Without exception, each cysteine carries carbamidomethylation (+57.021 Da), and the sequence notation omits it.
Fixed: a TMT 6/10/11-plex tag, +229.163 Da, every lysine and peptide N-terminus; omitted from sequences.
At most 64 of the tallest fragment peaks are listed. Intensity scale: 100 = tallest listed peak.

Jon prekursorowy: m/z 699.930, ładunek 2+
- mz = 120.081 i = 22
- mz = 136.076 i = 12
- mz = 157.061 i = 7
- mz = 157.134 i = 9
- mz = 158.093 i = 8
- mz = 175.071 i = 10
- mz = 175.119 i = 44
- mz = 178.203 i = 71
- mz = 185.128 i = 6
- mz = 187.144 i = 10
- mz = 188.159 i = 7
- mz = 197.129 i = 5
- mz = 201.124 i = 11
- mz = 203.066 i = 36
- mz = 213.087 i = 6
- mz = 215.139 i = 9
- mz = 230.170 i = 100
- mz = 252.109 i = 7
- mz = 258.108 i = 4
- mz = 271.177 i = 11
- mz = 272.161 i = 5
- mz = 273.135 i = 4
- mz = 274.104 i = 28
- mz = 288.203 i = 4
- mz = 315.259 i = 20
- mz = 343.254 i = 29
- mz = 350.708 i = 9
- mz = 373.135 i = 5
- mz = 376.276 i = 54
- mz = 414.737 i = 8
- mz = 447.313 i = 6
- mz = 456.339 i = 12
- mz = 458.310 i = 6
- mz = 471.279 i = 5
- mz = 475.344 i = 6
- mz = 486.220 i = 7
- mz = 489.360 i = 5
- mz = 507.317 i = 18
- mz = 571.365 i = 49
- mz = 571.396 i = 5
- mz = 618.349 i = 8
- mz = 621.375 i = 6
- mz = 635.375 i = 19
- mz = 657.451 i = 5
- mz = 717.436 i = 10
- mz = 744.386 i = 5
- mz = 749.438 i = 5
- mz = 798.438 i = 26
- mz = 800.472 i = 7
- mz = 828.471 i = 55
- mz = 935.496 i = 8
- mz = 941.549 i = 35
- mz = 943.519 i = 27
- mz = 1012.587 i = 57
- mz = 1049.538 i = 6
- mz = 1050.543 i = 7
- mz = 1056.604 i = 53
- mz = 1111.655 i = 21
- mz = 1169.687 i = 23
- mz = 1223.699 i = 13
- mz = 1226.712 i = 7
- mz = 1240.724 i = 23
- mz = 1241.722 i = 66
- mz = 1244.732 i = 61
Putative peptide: LLDEQLAVLR, very strong
Matched intensity: 45%
Bonds covered: 8 of 9
From protein: Huntingtin-interacting protein 1-related protein (Hip1r, Q9JKY5)
Protein positions: 616-625
Taxon: Mus musculus
Neutral mass: 1397.845 Da
Order not fixed by the main ion series: E4-Q5
Peak annotations: whole tag 230.170 | b7 1012.587 | b5 828.471 | y9 1056.604 | b3 571.365 | y1 175.119 | b6 941.549 | b1 343.254 | y8 943.519 | b8 1111.655 | a1 315.259 | b2 456.339 | y2-NH3 271.177 | y1-NH3 158.093 | internal-LDEQ 486.220 | a5 800.472 | y4 458.310 | y5 571.396 | internal-DEQ 373.135 | y2 288.203

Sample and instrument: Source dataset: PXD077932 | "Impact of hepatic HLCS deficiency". The biological material was derived from Mus musculus. Experimental condition: run type: fraction series; material: liver; genotype: Hlcs floxed; time: 24 h fasted; tmt mix: eGFP-injected control and iCre-injected Hlcs liver knockout; fraction: 5. Cleavage enzyme: trypsin. For these measurements the instrument was Orbitrap Fusion Lumos and fragmentation was done by HCD.